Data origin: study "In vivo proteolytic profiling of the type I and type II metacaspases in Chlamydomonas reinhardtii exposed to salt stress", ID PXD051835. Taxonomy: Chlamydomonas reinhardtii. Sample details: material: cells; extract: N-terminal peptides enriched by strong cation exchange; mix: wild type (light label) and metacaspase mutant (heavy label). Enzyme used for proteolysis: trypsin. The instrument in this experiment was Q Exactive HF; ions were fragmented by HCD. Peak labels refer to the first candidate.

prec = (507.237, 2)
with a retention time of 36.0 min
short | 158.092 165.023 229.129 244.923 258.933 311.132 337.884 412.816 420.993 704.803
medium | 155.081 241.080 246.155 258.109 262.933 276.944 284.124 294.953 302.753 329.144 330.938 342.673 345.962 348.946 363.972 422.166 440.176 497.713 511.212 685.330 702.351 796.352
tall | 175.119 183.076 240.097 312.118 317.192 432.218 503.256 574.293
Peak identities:
mz,ion
175.119,y1
246.155,y2
317.192,y3
432.218,y4
503.256,y5
574.293,y6
702.351,y7
183.076,b2
312.118,b3
440.176,b4
511.212,b5
158.092,y1-17
229.129,y2-17
685.330,y7-17
342.673,y7-18^2
422.166,b4-18
155.081,a2
284.124,a3
240.097,int(EQ-18)
258.109,int(EQ)
311.132,int(AEQ-18)
329.144,int(AEQ)
Potential peptides:
* (pyro)-QAEQAADAAR | confident
Modifications: cyclisation to pyroglutamate on the N-terminus
Elemental formula: C40H64N14O17
Share of listed intensity explained: 75%
Backbone bonds with an ion: 8 of 9
Protein: Uncharacterized protein (CHLRE_05g242858v5, A0A2K3DSE3)
Position in protein: 1591-1600
Observed mass: 1012.459 Da